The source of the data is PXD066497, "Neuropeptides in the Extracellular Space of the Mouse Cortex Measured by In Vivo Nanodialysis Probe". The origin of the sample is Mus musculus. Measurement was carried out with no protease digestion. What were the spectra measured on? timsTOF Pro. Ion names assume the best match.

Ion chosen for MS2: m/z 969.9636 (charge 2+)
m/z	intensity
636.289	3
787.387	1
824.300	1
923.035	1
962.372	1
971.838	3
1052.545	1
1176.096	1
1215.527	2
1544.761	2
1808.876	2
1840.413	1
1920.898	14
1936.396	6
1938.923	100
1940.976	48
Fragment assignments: precursor 1938.92; b6 636.29
Best match: SYDKAASKSIVNNGHSFN
Confidence: low
Observed mass: 1937.913 Da